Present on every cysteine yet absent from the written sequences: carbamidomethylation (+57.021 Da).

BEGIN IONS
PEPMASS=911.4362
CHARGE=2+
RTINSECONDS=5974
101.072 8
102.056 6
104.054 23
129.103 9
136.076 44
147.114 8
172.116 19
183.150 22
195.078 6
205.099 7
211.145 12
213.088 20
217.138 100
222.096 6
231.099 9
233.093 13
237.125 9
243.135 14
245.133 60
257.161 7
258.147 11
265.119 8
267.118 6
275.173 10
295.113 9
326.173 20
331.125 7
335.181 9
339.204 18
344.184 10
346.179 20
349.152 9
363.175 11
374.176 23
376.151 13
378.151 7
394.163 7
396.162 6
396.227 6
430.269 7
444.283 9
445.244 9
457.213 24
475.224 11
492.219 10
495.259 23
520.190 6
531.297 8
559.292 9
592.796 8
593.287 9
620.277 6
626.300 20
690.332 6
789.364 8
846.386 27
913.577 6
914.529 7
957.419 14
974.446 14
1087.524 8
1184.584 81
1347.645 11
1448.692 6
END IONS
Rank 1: MLETYPIQGYMGYQK 99%
Mods: none
Bond coverage: 12 of 14
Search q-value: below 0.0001
Protein: Uncharacterized protein (CAALFM_CR01300WA, A0A1D8PRX9)
Peaks accounted for: imm Q = 101.07; imm E = 102.06; imm M = 104.05; y(1)-H2O = 129.10; imm Y = 136.08; y(1) = 147.11; internal PI-CO = 183.15; internal PI = 211.15; internal ET-H2O = 213.09; a(2) = 217.14; internal ET = 231.10; internal TY-CO = 237.13; internal LE = 243.14; b(2) = 245.13; y(2)-H2O = 257.16; y(2)-NH3 = 258.15; internal TY = 265.12; internal YM-CO = 267.12; y(2) = 275.17; internal YM = 295.11; internal LET-H2O = 326.17; internal PIQ = 339.20; internal LET = 344.18; a(3) = 346.18; internal QGY = 349.15; b(3) = 374.18; internal ETY-H2O = 376.15; internal ETY = 394.16; internal PIQG = 396.23; b(4)-H2O = 457.21; b(4) = 475.22; y(4) = 495.26; internal PIQGY = 559.29; y(10)++ = 592.80; b(5)-H2O = 620.28; y(5) = 626.30; internal PIQGYM = 690.33; y(6) = 789.36; y(7) = 846.39; y(8)-NH3 = 957.42; y(8) = 974.45; y(9) = 1087.52; y(10) = 1184.58; y(11) = 1347.65; y(12) = 1448.69

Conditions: Sampled organism(s): Candida albicans. Recorded for this sample: material: isolated mitochondria; extract: FASP trypsin digest. Protease: trypsin. The mass spectrometer used was LTQ Orbitrap Elite, with HCD as the fragmentation method.